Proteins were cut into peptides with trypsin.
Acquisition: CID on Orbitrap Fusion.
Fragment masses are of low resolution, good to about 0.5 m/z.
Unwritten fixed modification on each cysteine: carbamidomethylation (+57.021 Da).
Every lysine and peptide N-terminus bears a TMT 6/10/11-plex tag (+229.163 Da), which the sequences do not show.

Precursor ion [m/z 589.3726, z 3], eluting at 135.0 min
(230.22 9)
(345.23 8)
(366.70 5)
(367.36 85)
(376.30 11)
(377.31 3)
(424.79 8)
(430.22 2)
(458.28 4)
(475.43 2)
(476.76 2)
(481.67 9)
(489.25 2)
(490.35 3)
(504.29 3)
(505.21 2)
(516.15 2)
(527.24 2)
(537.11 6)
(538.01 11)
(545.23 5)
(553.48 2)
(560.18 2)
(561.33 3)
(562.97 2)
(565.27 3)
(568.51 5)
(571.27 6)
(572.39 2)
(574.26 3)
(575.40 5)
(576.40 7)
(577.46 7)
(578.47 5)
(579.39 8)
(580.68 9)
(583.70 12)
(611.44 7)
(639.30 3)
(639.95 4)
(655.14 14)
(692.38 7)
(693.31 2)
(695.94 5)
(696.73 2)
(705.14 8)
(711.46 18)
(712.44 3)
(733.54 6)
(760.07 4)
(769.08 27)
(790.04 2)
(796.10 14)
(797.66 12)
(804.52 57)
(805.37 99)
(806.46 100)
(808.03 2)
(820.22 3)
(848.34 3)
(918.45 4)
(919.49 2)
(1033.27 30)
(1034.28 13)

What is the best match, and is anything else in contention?
DLSFLLDKK
Chance of being right: 99%

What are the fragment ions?
376.30  y1
733.54  y2
367.36  y2²⁺
424.79  y3²⁺
481.67  y4²⁺
538.01  y5²⁺
611.44  y6²⁺
655.14  y7²⁺
711.46  y8²⁺
345.23  b1
458.28  b2
545.23  b3
692.38  b4
805.37  b5
918.45  b6
695.94  b8²⁺
583.70  parent-H2O³⁺
377.31  y1+i
693.31  b4+i
919.49  b6+i